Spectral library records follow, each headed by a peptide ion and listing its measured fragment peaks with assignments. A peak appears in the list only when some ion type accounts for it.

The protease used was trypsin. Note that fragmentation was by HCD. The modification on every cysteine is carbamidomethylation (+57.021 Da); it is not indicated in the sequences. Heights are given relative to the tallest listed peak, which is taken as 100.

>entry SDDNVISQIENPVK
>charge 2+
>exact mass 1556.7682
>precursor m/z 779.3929
129.102 / 86 <y1-H2O>
130.086 / 44 <y1-NH3>
147.112 / 100 <y1>
175.071 / 41 <a2>
203.065 / 74 <b2>
246.181 / 25 <y2>
311.170 / 35 <int. NPV>
318.089 / 41 <b3>
329.181 / 27 <int. ISQ>
343.235 / 96 <y3>
432.134 / 35 <b4>
440.250 / 44 <y4-NH3>
457.275 / 57 <y4>
531.206 / 49 <b5>
914.492 / 52 <y8>
//
Assignment confidence: very high